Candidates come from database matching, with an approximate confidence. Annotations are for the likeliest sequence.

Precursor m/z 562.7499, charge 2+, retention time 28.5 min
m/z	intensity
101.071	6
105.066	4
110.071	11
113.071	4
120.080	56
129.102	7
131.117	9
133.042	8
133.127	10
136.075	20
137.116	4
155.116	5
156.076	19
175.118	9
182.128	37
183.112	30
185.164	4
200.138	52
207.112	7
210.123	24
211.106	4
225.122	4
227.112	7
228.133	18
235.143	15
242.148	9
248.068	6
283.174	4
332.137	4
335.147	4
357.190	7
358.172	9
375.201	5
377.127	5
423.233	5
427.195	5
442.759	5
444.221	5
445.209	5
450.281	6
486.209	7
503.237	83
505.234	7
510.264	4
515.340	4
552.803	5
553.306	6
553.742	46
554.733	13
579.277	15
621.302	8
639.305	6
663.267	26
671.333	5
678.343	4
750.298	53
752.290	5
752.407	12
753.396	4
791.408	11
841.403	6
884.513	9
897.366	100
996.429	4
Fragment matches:
* 101.071 = a1
* 120.080 = immonium F
* 133.042 = immonium C(cam)
* 175.118 = y1
* 200.138 = a2
* 210.123 = b2-H2O
* 211.106 = b2-NH3
* 228.133 = b2
* 248.068 = internal SC(+57.02)
* 332.137 = y5^2
* 335.147 = y2
* 357.190 = b3-H2O
* 358.172 = b3-NH3
* 375.201 = b3
* 444.221 = b4-H2O
* 445.209 = b4-NH3
* 486.209 = y4-NH3
* 503.237 = y4
* 553.742 = parent-H2O^2
* 663.267 = y5
* 750.298 = y6
* 897.366 = y7
* 996.429 = y8
What it could be:
- QVFSC(+57.02)PAC(+57.02)R [99%]
Formula: C46H73N15O14S2
Calculated monoisotopic mass: 1123.4903 Da
Precursor mass error: -4.5 ppm
Matched intensity: 60%
Bonds covered: 7 of 8

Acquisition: The sample under study is from Homo sapiens. Experimental condition: extract: whole proteome; method: triplex SILAC (light/medium/heavy), basic reversed-phase fractionation, Q Exactive; silac mix: light lenalidomide 1 uM, medium lenalidomide 10 uM, heavy DMSO; fraction: 20. Fragmentation was done with HCD.